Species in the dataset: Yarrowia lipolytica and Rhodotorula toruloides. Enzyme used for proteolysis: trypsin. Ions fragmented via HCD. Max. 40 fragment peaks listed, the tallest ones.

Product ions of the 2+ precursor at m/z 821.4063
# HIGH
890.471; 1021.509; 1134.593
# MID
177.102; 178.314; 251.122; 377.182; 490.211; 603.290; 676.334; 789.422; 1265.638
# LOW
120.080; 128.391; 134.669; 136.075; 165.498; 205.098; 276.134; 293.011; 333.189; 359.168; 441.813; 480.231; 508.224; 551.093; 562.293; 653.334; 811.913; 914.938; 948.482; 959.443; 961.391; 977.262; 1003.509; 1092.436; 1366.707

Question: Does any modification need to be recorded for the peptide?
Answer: No reportable modification.

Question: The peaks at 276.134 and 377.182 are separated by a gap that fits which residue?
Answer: Here the gap is 101.048, a match for threonine (T) with its residue mass of 101.048.

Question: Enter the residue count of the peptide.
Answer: The peptide has 15 residues.

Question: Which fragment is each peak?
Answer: y3 +GTR = 333.189, y5 +TQ = 562.293, y6 +N = 676.334, y7 +L = 789.422, y8 +T = 890.471, y9 +M = 1021.509, y10 +I = 1134.593, y11 +M = 1265.638, b2 +GF = 205.098, b3 +A = 276.134, b4 +T = 377.182, b5 +M = 508.224, y9-H2O = 1003.509, b4-H2O = 359.168, b5-H2O = 490.211, b6-H2O = 603.290, a2 = 177.102, a5 = 480.231, immonium F = 120.080

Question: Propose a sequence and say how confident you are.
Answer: GFATMIMTLNTQGTR
How sure: confident, 99%

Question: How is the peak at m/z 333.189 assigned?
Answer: The peak at m/z 333.189 belongs to y3, i.e. the last 3 residues (GTR), charge 1+.

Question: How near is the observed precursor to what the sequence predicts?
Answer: Since the calculated m/z is 821.4080, the error works out to -2.1 ppm.

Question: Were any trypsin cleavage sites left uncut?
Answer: Missed cleavages: none.